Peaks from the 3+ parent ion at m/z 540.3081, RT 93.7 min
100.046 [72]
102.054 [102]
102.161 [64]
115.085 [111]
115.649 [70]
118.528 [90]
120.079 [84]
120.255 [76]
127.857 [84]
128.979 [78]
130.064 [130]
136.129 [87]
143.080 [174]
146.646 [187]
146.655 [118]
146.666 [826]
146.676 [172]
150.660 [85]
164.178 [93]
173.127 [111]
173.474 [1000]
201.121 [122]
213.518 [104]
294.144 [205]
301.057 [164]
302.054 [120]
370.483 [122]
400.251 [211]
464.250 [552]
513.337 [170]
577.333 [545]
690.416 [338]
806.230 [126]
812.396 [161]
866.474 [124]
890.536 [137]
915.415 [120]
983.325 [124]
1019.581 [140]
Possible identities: {"AALSGSLETVILGLM[Oxidation]K": "90%"}
PTMs: oxidation on M15
Error: +0.8 ppm
Share of listed intensity explained: 36%
Bond coverage: 7 of 15
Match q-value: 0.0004
Protein's organism: Labeo rohita
Neutral mass: 1617.902 Da
Assigned peaks: 294.14 y2, 464.25 y4, 577.33 y5, 690.42 y6, 890.54 y8, 1019.58 y9, 143.08 b2, 400.25 y4-CH4SO, 513.34 y5-CH4SO, 115.09 a2, 102.05 imm. E

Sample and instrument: The biological source of the sample is Labeo rohita. Experimental condition: material: intestine tissue; treatment: vehicle (PBS injection); time: 48 hours post infection. Protease for the digest: trypsin. The peptide ions were fragmented by HCD; the mass spectrometer was Orbitrap Fusion.